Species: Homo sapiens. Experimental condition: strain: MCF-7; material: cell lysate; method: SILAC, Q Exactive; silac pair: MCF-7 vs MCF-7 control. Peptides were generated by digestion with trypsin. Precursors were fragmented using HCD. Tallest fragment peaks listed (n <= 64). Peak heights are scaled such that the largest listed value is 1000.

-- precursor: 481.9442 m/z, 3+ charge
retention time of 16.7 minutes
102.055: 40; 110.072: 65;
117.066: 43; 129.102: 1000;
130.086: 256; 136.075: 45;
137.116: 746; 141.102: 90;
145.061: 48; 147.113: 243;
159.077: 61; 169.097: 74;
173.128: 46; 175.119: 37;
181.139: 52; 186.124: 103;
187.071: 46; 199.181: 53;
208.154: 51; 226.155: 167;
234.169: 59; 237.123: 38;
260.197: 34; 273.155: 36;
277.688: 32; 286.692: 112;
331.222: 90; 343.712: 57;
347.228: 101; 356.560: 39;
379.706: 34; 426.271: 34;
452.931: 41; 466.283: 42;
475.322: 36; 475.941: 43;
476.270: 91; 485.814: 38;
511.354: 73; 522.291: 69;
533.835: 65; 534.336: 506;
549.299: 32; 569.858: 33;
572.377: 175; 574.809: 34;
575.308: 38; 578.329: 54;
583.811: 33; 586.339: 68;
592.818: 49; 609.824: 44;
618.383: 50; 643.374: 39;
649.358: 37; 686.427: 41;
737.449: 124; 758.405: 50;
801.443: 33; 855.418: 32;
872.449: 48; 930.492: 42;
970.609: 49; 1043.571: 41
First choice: SGKKLEDNPKSLK
Conf.: 99%
Modifications: none
Theoretical neutral mass: 1442.8093 Da
Precursor error: +1.0 ppm
Matched intensity: 50%
Protein match: Elongation factor 1-alpha 2 (EEF1A2, Q05639)
Protein positions: 383-395
Taxon: Homo sapiens
Stretches of unproven order: none
Assignments: 102.06 is immonium E, 117.07 is a2, 129.10 is y1-H2O, 130.09 is y1-NH3, 145.06 is b2, 147.11 is y1, 260.20 is y2, 273.16 is b3, 277.69 is y5-H2O^2, 286.69 is y5^2, 343.71 is y6^2, 347.23 is y3, 379.71 is b7^2, 426.27 is int PKSL, 452.93 is y12^3, 475.32 is y4, 475.94 is precursor-H2O^3, 476.27 is precursor-NH3^3, 522.29 is y9^2, 549.30 is b10^2, 572.38 is y5, 583.81 is b11-H2O^2, 586.34 is y10^2, 592.82 is b11^2, 643.37 is b6, 649.36 is b12^2, 686.43 is y6, 758.41 is b7, 801.44 is y7, 855.42 is b8-NH3, 872.45 is b8, 930.49 is y8, 1043.57 is y9